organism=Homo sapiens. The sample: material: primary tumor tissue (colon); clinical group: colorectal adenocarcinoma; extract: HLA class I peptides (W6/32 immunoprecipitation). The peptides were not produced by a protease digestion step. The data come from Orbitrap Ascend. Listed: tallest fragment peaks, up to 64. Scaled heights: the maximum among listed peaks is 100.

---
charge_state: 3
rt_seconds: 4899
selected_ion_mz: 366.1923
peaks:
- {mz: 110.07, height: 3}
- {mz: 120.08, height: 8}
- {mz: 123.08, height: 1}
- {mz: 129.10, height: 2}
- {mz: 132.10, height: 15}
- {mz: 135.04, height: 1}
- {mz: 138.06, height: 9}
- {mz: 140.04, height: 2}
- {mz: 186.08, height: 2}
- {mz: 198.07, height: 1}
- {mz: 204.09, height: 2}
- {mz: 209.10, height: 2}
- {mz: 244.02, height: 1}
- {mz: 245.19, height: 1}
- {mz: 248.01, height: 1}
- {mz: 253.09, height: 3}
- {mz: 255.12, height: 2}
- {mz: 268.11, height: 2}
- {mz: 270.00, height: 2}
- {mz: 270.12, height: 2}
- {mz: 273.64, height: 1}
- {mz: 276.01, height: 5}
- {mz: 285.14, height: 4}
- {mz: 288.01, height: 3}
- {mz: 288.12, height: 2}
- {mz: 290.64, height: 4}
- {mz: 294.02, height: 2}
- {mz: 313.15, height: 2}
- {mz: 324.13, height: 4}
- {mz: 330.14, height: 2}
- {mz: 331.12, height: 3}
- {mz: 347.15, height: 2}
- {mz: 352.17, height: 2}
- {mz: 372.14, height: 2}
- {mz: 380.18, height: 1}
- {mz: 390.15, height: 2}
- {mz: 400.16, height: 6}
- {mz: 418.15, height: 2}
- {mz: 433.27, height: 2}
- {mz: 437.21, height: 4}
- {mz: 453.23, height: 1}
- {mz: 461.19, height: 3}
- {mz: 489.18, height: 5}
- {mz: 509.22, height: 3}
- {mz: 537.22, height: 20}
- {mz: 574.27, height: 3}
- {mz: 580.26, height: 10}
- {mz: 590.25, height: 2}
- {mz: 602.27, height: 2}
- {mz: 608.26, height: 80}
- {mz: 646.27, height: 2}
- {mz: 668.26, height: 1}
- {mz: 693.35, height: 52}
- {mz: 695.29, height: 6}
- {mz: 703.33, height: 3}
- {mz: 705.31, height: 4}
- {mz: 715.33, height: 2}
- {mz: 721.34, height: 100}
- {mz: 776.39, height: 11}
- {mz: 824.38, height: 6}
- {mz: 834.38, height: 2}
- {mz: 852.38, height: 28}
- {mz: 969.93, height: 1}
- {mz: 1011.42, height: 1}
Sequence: FHDHALMII
Confidence in the match: confident
Elemental formula: C51H77N13O12S
Precursor error: +1.4 ppm
Cleavages seen: 7 of 8
Organism: Homo sapiens
Precursor neutral mass: 1095.555 Da
Order taken from the database: F1-H2
Peak assignments: 110.07 = imm. H | 120.08 = imm. F | 132.10 = y1 | 209.10 = int. HA | 245.19 = y2 | 253.09 = int. HD | 285.14 = b2 | 324.13 = int. DHA | 352.17 = b6-H2O++ | 390.15 = int. HDH | 400.16 = b3 | 437.21 = int. DHAL | 453.23 = int. HALM | 461.19 = int. HDHA | 509.22 = a4 | 537.22 = b4 | 580.26 = a5 | 590.25 = b5-H2O | 608.26 = b5 | 693.35 = a6 | 703.33 = b6-H2O | 721.34 = b6 | 824.38 = a7 | 834.38 = b7-H2O | 852.38 = b7